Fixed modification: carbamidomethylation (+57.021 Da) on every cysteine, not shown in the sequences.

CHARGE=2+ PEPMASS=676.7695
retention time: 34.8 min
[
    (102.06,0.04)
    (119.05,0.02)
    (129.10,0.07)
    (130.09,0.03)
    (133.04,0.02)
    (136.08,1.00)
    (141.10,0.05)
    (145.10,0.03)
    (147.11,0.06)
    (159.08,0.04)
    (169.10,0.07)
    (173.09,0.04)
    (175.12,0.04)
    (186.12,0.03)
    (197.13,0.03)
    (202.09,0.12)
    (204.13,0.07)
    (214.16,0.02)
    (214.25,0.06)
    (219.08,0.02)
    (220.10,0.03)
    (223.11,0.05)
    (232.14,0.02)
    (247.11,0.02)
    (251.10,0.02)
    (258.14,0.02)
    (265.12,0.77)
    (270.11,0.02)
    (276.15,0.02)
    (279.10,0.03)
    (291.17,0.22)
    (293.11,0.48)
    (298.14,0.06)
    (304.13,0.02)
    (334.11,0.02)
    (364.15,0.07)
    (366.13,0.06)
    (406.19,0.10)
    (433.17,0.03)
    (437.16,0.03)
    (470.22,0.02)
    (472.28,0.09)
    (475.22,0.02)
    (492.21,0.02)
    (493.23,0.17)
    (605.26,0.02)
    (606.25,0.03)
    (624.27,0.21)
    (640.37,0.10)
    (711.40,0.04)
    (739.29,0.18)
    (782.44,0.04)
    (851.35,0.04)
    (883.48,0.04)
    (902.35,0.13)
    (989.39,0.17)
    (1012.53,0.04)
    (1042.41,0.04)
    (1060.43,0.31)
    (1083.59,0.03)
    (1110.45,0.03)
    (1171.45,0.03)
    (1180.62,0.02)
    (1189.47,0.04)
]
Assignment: YEASYDMSDSGK (near certain)
Modifications: none
Molecular formula: C56H81N13O24S
Monoisotopic mass: 1351.5238 Da
Mass error: +0.5 ppm
Share of listed intensity explained: 79%
Backbone bonds with an ion: 11 of 11
Protein match: ATP-dependent 6-phosphofructokinase, platelet type (Pfkp, Q9WUA3)
Location: 763-774
Species: Mus musculus
Observed mass: 1351.524 Da
Residues whose order the peaks leave open: none
Ions assigned: Imm-Y = 136.08, a2 = 265.12, b2 = 293.11, y10 = 1060.43, y3 = 291.17, y6 = 624.27, y7 = 739.29, y5 = 493.23, y9 = 989.39, y8 = 902.35, y4 = 406.19, y2 = 204.13, y1-H2O = 129.10, b3 = 364.15, internal-SYD = 366.13, y1 = 147.11, internal-SY-CO = 223.11, y11 = 1189.47, Imm-E = 102.06, y10-H2O = 1042.41, internal-AS = 159.08, internal-ASYD = 437.16, y11-H2O = 1171.45, b4-H2O = 433.17, y6-H2O = 606.25, internal-YD = 279.10, y1-NH3 = 130.09, y2-H2O = 186.12, internal-DMS = 334.11, y5-H2O = 475.22, internal-SY = 251.10, internal-MS = 219.08

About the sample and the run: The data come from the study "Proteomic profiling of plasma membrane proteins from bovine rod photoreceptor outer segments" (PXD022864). Organisms in this study: Bos taurus and Mus musculus. Sample conditions: material: retina serial section; section number: 5. The enzyme used for digestion was trypsin. Instrument: Q Exactive HF, HCD.